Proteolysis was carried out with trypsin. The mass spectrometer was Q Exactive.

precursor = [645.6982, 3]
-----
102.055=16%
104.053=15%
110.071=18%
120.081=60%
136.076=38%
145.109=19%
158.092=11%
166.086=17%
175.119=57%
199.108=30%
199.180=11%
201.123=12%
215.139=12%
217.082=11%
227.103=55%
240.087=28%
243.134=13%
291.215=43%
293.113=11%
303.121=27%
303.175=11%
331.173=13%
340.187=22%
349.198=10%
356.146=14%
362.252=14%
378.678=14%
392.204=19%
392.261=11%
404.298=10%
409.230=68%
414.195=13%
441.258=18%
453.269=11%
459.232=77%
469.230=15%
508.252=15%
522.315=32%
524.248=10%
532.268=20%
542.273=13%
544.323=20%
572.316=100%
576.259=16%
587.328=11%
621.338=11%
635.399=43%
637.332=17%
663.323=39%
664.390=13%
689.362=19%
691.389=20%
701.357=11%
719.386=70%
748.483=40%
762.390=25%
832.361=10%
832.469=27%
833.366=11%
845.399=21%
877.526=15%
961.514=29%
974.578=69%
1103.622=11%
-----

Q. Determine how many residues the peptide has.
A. A total of 15 residues.

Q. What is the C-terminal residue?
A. Arginine (R).

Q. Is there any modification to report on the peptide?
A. The answer is yes: an iTRAQ 4-plex tag on the N-terminus.

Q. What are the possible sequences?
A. [iTRAQ4plex]-GEQLFLEPELIIPHR
Chance of being right: 0.99
Not ruled out: none

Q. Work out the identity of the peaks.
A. 102.055 imm(E); 110.071 imm(H); 120.081 imm(F); 145.109 tag ion; 158.092 y(1)-NH3; 175.119 y(1); 199.108 internal EP-CO; 215.139 internal LE-CO; 227.103 internal EP; 243.134 internal LE; 303.175 a(2); 331.173 b(2); 340.187 internal LEP; 356.146 internal EPE; 392.204 y(3)-NH3; 409.230 y(3); 453.269 internal PELI; 459.232 b(3); 469.230 internal LEPE; 522.315 y(4); 544.323 a(4); 572.316 b(4); 635.399 y(5); 691.389 a(5); 719.386 b(5); 748.483 y(6); 832.469 b(6); 877.526 y(7); 961.514 b(7); 974.578 y(8); 1103.622 y(9)

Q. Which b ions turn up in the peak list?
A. b2, b3, b4, b5, b6 and b7.

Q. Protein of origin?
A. Sphingomyelin phosphodiesterase 4 (Smpd4, Q6ZPR5), residues 484 to 498.

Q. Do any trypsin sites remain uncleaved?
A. No missed sites.